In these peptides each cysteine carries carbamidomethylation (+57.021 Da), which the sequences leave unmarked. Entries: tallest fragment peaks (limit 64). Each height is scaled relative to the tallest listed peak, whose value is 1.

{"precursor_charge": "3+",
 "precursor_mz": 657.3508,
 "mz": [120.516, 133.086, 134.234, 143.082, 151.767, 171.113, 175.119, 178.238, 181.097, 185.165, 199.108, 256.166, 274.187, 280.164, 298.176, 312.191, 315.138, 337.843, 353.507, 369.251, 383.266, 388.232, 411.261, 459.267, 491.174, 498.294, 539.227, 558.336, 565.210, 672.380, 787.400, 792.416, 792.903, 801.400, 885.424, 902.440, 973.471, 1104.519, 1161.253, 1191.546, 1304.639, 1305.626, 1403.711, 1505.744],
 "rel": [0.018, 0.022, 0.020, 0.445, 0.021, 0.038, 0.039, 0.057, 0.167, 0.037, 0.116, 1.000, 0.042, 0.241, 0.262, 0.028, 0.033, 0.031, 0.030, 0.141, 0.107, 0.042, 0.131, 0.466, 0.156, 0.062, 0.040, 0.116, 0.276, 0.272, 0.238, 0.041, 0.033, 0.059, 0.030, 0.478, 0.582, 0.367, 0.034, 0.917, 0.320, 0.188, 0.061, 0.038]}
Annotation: y1 at 175.119; y2 at 274.187; y3 at 388.232; y4 at 459.267; y5 at 558.336; y6 at 672.380; y7 at 787.400; y8 at 902.440; y9 at 973.471; y10 at 1104.519; y11 at 1191.546; y12 at 1304.639; y13 at 1403.711; y15(2+) at 801.400; b1 at 143.082; b2 at 256.166; b3 at 369.251; internal VA at 171.113; internal PT-H2O at 181.097; internal PT at 199.108; internal PTV-H2O at 280.164; internal PTV at 298.176; internal LPT at 312.191; internal LPTV at 411.261; internal PTVLS at 498.294
Top hit: (+43.01)-VLLPTVLSMADDNVANVR (moderate)

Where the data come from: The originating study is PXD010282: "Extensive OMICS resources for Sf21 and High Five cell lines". Organisms in this study: Spodoptera frugiperda and Trichoplusia ni. Experimental condition: strain: High Five; material: cells; extract: tryptic peptides, high pH reversed-phase prefractionated; method: MaxQuant Andromeda peak list, HCD FTMS. Proteins were proteolysed with trypsin. Multiply charged fragments may be listed at their singly charged m/z, since the data were charge-deconvoluted.